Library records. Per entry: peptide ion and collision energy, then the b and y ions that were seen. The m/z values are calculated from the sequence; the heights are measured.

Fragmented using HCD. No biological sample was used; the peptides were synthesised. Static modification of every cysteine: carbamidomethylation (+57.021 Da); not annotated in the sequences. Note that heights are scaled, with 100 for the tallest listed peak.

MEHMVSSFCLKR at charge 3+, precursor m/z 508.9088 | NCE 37
175.119 67 y1
208.653 3 y3²⁺
261.090 4 b2
288.668 19 y4²⁺
303.214 31 y2
358.149 2 b6²⁺
362.202 14 y5²⁺
398.149 70 b3
405.718 8 y6²⁺
416.298 55 y3
449.234 20 y7²⁺
498.768 9 y8²⁺
529.190 24 b4
564.289 5 y9²⁺
576.329 100 y4
628.258 16 b5
632.818 6 y10²⁺
723.397 30 y5
802.322 4 b7
810.429 24 y6
897.461 59 y7
996.530 25 y8
1127.570 14 y9

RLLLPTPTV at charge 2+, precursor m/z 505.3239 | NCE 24
118.086 4 y1
219.134 3 y2
270.192 1 b2
297.210 1 b5²⁺
316.187 72 y3
347.734 2 b6²⁺
383.277 3 b3
396.261 2 b7²⁺
417.234 2 y4
446.784 10 b8²⁺
514.287 11 y5
593.413 2 b5
627.371 2 y6
694.461 100 b6
791.514 1 b7
892.561 8 b8

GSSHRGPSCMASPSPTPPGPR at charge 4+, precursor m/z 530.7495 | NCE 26
145.061 1 b2
213.627 3 y4²⁺
262.153 78 y5²⁺
361.203 20 y7²⁺
369.152 2 b4
426.246 41 y4
499.550 2 b15³⁺
523.299 100 y5
529.219 5 b10²⁺
533.233 12 b16³⁺
564.737 20 b11²⁺
608.253 62 b12²⁺
624.346 9 y6
649.293 2 b20³⁺
656.780 5 b13²⁺
688.323 2 y20³⁺
700.296 96 b14²⁺
721.399 27 y7
799.346 17 b16²⁺
808.431 2 y8
1128.467 4 b11
1215.499 3 b12

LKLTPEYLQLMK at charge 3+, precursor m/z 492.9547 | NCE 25
147.113 35 y1
242.186 7 b2
277.189 8 b5²⁺
278.153 11 y2
316.694 11 y5²⁺
341.710 12 b6²⁺
391.237 30 y3
398.225 36 y6²⁺
423.242 11 b7²⁺
456.318 33 b4
511.273 58 y8²⁺
519.296 73 y4
632.380 100 y5
682.413 63 b6
795.443 92 y6
845.477 46 b7
924.486 10 y7
958.561 8 b8

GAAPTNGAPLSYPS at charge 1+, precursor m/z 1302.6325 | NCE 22
640.305 20 b8
663.335 95 y6
850.442 12 b10
937.474 30 b11
1100.537 100 b12
1103.537 33 y11
1197.590 12 b13

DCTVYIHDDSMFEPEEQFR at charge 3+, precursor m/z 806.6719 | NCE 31
175.119 10 y1
276.065 19 b2
322.187 7 y2
403.196 36 y6²⁺
450.246 6 y3
579.289 16 y4
708.331 15 y5
805.384 100 y6
833.844 12 y13²⁺
934.427 19 y7
1081.495 17 y8
1206.473 12 b10
1337.514 9 b11

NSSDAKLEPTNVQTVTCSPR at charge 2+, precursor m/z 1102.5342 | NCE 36
175.119 13 y1
202.082 42 b2
272.172 24 y2
359.204 19 y3
404.141 45 b4
475.178 39 b5
620.282 23 y5
716.357 42 b7
845.400 19 b8
948.457 19 y8
1262.616 15 y11
1359.669 100 y12
1488.711 30 y13
1601.795 15 y14

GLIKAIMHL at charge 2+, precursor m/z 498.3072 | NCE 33
132.102 42 y1
171.113 26 b2
269.161 75 y2
356.712 33 y6²⁺
400.201 33 y3
413.254 17 y7²⁺
483.329 24 b5
584.323 59 y5
596.413 25 b6
712.417 100 y6
727.453 46 b7
825.502 27 y7